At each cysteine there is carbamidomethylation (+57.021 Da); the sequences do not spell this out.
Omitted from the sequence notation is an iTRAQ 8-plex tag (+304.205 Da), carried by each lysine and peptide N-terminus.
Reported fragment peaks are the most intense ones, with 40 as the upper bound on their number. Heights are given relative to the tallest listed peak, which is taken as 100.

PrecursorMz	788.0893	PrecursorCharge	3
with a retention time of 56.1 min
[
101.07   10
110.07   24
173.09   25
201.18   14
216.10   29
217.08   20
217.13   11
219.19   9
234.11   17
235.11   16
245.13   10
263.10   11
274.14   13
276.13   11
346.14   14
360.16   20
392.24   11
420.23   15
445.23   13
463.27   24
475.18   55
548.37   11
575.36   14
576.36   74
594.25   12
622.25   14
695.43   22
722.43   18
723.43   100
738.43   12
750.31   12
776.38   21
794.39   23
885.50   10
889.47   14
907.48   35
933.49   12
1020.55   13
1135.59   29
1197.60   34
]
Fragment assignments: 110.07 [immonium H] | 463.27 [a2] | 738.43 [y4] | 885.50 [y5] | 933.49 [b6]
Ranked matches: {"ADVVDEIFFHFSEAK": 0.60, "something else": 0.40}

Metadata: The sample was taken from Penaeus vannamei. Sample conditions: material: hepatopancreas; treatment: white spot syndrome virus infection; time: 12 h post infection. Protease: trypsin. Spectrometer: Q Exactive HF.